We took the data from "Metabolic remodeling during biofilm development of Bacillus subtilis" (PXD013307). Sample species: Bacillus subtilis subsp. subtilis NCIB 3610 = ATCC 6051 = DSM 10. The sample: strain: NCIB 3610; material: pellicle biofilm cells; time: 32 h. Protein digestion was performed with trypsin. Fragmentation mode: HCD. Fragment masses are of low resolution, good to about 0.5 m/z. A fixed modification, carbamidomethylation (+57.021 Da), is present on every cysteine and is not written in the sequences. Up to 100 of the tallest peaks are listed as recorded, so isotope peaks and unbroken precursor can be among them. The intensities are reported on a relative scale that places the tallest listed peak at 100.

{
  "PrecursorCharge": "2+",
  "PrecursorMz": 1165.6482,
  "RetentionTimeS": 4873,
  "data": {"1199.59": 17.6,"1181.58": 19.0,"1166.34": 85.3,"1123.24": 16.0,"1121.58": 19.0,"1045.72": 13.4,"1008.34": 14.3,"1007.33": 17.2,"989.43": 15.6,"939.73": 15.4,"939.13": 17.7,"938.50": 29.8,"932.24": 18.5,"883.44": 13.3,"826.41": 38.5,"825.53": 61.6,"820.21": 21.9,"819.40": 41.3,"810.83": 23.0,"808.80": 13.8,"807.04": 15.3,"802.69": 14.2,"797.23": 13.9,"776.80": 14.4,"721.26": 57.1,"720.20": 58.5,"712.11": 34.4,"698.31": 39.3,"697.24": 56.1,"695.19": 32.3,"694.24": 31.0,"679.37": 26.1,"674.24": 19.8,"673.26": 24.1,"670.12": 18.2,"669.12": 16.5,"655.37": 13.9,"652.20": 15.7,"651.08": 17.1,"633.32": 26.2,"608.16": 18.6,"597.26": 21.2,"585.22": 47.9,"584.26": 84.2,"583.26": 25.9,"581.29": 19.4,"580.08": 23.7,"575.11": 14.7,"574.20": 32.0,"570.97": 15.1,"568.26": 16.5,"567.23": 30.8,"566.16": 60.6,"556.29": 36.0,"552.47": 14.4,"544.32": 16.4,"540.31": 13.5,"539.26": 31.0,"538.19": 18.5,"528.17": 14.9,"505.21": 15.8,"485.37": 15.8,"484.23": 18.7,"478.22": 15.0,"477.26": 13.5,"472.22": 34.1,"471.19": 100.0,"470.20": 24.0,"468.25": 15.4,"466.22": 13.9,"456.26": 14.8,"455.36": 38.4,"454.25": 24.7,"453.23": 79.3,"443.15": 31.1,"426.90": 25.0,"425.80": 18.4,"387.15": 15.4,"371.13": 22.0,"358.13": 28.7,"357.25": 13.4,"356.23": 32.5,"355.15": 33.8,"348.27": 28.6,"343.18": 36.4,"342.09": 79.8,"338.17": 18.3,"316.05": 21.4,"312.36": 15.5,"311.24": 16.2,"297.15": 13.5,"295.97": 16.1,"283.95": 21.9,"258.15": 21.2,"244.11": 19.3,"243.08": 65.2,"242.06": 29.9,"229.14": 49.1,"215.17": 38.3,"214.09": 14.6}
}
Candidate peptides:
1. ELLDLLQLPYSIIVSEVEEK [confident]
Mods: none
Elemental formula: C107H176N22O35
Error: +6.4 ppm
Share of listed intensity explained: 31%
Bond coverage: 10 of 19
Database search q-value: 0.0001
Species: Bacillus subtilis
Neutral mass: 2329.282 Da
Stretches of unproven order: E1-L2, L3-D4, P9-S11, E16-K20
Fragment assignments:
633.32: y5
720.20: y6
819.40: y7
1045.72: y9
243.08: b2
471.19: b4
584.26: b5
697.24: b6
825.53: b7
938.50: b8
387.15: y3-H2O
338.17: b3-H2O
453.23: b4-H2O
679.37: b6-H2O
1181.58: b10-NH3
215.17: a2
454.25: b4-H2O+i
472.22: b4+i
820.21: y7+i
826.41: b7+i